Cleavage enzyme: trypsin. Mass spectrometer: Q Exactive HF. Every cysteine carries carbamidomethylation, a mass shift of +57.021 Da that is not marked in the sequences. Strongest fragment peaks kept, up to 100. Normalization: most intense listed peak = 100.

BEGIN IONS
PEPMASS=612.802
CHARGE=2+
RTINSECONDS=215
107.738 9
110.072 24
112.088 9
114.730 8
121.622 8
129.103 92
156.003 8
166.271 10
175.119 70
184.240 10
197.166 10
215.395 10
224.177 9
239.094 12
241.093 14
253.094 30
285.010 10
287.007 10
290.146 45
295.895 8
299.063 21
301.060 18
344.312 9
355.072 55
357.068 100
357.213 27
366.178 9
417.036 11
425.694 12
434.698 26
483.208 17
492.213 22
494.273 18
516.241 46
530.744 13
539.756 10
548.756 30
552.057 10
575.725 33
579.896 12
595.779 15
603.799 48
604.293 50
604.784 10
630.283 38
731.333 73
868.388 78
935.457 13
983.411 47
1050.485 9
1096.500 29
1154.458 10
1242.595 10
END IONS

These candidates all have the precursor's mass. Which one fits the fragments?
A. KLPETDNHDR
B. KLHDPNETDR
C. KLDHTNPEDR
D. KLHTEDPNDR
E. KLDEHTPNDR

C, that is, KLDHTNPEDR. Match counts for b and y ions: 8 for A, 10 for B, 15 for C, 8 for D and 11 for E.

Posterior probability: 99%
Fragment ions: 110.07 (Imm-H), 112.09 (Imm-R-NH3), 175.12 (y1), 224.18 (b2-H2O), 253.09 (int DH), 290.15 (y2), 357.21 (b3), 366.18 (int LDH), 425.69 (y7-H2O++), 434.70 (y7++), 483.21 (y8-H2O++), 492.21 (y8++), 494.27 (b4), 516.24 (y4), 548.76 (y9++), 603.80 (p-H2O++), 604.29 (p-NH3++), 630.28 (y5), 731.33 (y6), 868.39 (y7), 935.46 (b8), 983.41 (y8), 1050.49 (b9), 1096.50 (y9)